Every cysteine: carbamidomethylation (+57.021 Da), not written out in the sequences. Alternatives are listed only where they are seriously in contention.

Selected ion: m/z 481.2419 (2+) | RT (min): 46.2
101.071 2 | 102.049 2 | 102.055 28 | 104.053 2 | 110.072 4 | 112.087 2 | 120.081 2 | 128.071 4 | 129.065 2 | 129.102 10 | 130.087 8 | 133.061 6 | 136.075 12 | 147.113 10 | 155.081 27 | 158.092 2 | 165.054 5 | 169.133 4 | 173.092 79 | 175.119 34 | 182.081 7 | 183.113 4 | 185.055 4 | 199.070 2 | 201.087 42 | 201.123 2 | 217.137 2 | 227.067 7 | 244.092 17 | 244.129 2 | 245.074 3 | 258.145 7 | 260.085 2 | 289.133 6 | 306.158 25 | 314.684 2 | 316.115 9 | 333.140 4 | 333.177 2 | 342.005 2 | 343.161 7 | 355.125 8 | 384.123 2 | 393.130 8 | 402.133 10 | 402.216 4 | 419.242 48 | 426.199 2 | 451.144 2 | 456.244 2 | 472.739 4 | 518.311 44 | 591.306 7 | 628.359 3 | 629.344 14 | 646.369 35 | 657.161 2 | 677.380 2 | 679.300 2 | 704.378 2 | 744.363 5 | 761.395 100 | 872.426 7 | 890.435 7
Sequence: AEDQVLMR
ID confidence: 99%
Elemental formula: C39H68N12O14S
Mass error: -0.6 ppm
Intensity explained: 73%
Backbone bonds with an ion: 7 of 7
Protein match: Dynein axonemal heavy chain 17 (DNAH17, Q9UFH2)
Position in protein: 2042-2049
Protein's organism: Homo sapiens
Measured neutral mass: 960.469 Da
Residues whose order the peaks leave open: none
Peaks accounted for: imm(Q) 101.071 | imm(E) 102.055 | imm(M) 104.053 | imm(R-17) 112.087 | y1-17 158.092 | a2 173.092 | y1 175.119 | b2 201.087 | internal ED-18 227.067 | internal DQ 244.092 | internal ED 245.074 | y2-17 289.133 | y2 306.158 | b3 316.115 | internal DQV 343.161 | y3-17 402.216 | y3 419.242 | internal DQVL 456.244 | y4 518.311 | y5-17 629.344 | y5 646.369 | y6-17 744.363 | y6 761.395 | y7-18 872.426 | y7 890.435

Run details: The sample under study is from Homo sapiens. Sample details: material: ejaculated spermatozoa. The digestion used trypsin. Fragmentation was carried out by HCD.